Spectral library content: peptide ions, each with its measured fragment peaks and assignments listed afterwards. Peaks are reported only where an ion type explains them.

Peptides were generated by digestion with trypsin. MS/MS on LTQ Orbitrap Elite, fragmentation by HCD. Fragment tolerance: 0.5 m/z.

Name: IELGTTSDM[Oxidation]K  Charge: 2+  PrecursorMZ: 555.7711
215.12 710 a2
243.12 999 b2
277.18 250 y2-NH3
294.13 179 y2
356.23 118 b3
496.25 106 y4
546.59 163 parent-H2O^2
597.27 130 y5
698.33 120 y6
755.33 472 y7
756.35 140 y7 isotope
868.44 681 y8
869.46 256 y8 isotope
997.48 116 y9
Confidence in the match: high

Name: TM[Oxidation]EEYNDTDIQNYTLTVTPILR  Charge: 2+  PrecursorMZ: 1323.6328
175.22 203 y1
498.30 937 y4
599.44 859 y5
600.37 198 y5 isotope
799.58 999 y7
912.70 345 y8
980.25 322 y17-H2O^2
1000.44 233 b8
1013.75 374 y9
1097.45 415 b9-H2O
1176.66 235 y10
1290.85 372 y11
1418.89 790 y12
1532.08 215 y13
1647.11 458 y14
1748.12 187 y15
1862.99 277 y16
Confidence in the match: high